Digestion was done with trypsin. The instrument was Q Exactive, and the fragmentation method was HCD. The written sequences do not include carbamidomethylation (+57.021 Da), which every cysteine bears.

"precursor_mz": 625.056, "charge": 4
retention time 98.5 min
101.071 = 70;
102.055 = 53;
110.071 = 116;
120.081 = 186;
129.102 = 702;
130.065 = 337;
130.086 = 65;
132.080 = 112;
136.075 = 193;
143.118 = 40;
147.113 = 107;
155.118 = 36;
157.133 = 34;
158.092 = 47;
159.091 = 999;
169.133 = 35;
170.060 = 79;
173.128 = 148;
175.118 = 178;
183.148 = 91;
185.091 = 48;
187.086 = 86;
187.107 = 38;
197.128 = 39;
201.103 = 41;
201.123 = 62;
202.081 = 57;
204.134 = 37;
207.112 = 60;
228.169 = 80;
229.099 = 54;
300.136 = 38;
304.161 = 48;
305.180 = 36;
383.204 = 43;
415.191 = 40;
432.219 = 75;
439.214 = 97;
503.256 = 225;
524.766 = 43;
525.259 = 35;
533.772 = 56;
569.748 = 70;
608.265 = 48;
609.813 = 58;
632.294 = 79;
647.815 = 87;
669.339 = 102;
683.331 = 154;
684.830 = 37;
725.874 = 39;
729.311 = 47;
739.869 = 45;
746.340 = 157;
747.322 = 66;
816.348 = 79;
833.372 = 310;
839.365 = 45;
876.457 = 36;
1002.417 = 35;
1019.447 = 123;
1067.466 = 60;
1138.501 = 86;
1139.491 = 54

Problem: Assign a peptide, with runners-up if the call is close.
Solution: KVPSLEHGMSPMAIWSNEAQER - 99%

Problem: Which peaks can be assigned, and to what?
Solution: Q immonium 101.071 | E immonium 102.055 | H immonium 110.071 | y1-NH3 158.092 | W immonium 159.091 | int(VP-CO) 169.133 | int(SL-CO) 173.128 | y1 175.118 | int(PS) 185.091 | int(VP) 197.128 | int(PM-CO) 201.103 | int(SL) 201.123 | int(SN) 202.081 | b2 228.169 | int(PM) 229.099 | int(PMA) 300.136 | y2 304.161 | y3-NH3 415.191 | y3 432.219 | y4 503.256 | b10-H2O^2+ 524.766 | b10-NH3^2+ 525.259 | b10^2+ 533.772 | y5 632.294 | b12^2+ 647.815 | b13^2+ 683.331 | y6-NH3 729.311 | b14^2+ 739.869 | y6 746.340 | y7-NH3 816.348 | y7 833.372 | y8-NH3 1002.417 | y8 1019.447

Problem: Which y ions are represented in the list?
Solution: y1, y2, y3, y4, y5, y6, y7 and y8.